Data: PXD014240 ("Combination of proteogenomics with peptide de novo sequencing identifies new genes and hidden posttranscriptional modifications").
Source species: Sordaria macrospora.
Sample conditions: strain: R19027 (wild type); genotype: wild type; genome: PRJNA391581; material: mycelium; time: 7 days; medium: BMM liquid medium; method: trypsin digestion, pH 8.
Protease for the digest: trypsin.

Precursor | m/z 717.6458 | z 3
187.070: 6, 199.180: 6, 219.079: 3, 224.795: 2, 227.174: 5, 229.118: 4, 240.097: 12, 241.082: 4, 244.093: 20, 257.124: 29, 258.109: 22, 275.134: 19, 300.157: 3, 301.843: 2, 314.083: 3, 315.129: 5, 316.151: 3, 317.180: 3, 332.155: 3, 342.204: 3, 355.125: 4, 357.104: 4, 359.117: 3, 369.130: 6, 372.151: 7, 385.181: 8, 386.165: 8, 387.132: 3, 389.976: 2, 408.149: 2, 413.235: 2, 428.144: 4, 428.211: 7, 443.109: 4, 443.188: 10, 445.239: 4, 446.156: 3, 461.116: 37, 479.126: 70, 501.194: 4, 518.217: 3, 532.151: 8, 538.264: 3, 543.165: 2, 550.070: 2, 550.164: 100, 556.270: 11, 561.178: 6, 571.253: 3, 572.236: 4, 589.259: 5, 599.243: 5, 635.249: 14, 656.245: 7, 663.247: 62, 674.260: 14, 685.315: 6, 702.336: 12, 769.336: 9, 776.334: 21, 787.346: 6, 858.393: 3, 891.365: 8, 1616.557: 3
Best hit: C(pyrocam)STM(ox)AILDAGDSDILADQQQ, low, 40%
What each peak is:
275.134 → y2
518.217 → y4
589.259 → y5
702.336 → y6
479.126 → b4
550.164 → b5
663.247 → b6
776.334 → b7
891.365 → b8
257.124 → y2-18
258.109 → y2-17
385.181 → y3-18
386.165 → y3-17
501.194 → y4-17
571.253 → y5-18
572.236 → y5-17
685.315 → y6-17
314.083 → b3-18
461.116 → b4-18
532.151 → b5-18
635.249 → a6
187.070 → internal DA
199.180 → internal IL-28
219.079 → internal M(ox)A
227.174 → internal IL
229.118 → internal LD
244.093 → internal DQ
300.157 → internal LDA
315.129 → internal ADQ
316.151 → internal SDI
342.204 → internal ILD
359.117 → internal DAGD
372.151 → internal DQQ
428.211 → internal LADQ
443.188 → internal ADQQ